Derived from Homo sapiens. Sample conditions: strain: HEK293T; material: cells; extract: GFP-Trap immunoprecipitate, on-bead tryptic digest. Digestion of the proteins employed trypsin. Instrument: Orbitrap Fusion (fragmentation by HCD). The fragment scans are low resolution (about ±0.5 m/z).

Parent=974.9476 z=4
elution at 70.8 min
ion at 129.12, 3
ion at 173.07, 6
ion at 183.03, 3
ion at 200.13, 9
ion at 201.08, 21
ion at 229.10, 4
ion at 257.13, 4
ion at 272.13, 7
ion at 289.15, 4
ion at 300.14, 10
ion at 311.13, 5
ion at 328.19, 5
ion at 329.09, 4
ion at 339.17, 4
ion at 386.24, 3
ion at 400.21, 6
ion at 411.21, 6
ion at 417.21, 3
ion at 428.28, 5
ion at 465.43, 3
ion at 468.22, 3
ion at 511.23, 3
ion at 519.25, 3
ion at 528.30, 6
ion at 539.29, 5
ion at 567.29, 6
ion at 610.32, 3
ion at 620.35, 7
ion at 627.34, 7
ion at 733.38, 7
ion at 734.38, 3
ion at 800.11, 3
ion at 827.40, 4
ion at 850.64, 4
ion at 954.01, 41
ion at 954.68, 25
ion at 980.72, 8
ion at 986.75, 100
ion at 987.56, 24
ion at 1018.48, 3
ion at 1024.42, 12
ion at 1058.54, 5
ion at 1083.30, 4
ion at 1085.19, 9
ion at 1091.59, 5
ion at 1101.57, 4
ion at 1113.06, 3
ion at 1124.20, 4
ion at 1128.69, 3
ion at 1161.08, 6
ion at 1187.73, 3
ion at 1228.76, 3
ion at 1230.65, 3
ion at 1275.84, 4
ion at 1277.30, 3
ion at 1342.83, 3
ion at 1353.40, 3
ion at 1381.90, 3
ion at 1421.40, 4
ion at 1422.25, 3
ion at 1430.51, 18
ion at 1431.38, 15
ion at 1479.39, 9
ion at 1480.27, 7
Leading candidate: AEAQQVEALPGPS[Phospho]LDQWHRSAGEEEDGPVLTDEQK (0.50) or AEAQQVEALPGPSLDQWHRS[Phospho]AGEEEDGPVLTDEQK (0.40)
Positional isomers that this scan does not fully resolve.
Observed mass: 3895.761 Da
Peak labels for the first candidate: 519.25: y4+, 620.35: y5+, 733.38: y6+, 465.43: y8++, 1101.57: y10+, 1230.65: y11+, 1479.39: y26++, 986.75: y26+++, 1024.42: y27+++, 201.08: b2+, 272.13: b3+, 400.21: b4+, 528.30: b5+, 627.34: b6+, 827.40: b8+, 129.12: y1-H2O+, 386.24: y3-H2O+, 1381.90: y25-H3PO4++, 980.72: y26-H2O+++, 183.03: b2-H2O+, 511.23: b5-NH3+, 610.32: b6-NH3+, 173.07: a2+, 954.01: y25+++ or y26-H3PO4+++, 1085.19: y29-H2O+++ or y29-NH3+++, 1430.51: y25++ or y26-H3PO4++, 734.38: y6+ iso1